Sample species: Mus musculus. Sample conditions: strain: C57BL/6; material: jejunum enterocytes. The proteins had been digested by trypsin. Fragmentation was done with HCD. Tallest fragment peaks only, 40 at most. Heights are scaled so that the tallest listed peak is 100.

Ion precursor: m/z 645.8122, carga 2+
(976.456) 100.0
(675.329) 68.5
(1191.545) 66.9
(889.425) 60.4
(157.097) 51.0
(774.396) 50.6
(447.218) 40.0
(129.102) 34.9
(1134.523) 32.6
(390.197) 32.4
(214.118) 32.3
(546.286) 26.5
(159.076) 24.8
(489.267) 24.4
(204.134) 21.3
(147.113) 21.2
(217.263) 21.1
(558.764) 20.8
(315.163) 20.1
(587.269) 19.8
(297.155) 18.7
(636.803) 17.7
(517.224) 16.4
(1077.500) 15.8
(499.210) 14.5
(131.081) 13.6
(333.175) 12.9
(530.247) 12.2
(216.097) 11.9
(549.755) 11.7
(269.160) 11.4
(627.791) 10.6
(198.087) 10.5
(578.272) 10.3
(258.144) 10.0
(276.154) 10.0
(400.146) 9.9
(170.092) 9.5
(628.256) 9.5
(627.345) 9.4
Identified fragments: 129.102 [a2], 131.081 [internal GT-CO], 147.113 [y1], 157.097 [b2], 159.076 [internal GT], 198.087 [internal GGT-H2O], 214.118 [b3], 216.097 [internal GGT], 258.144 [y2-H2O], 276.154 [y2], 297.155 [b4-H2O], 315.163 [b4], 390.197 [y3], 489.267 [y4], 499.210 [b6-H2O], 517.224 [b6], 530.247 [y9-H2O++], 558.764 [y10-H2O++], 587.269 [y11-H2O++], 636.803 [prec-H2O++], 675.329 [y5], 774.396 [y6], 889.425 [y7], 976.456 [y8], 1077.500 [y9], 1134.523 [y10], 1191.545 [y11]
Assignment: VGGTSDVE[Carbamidomethyl]VNEK (65%)
Neutral mass: 1289.610 Da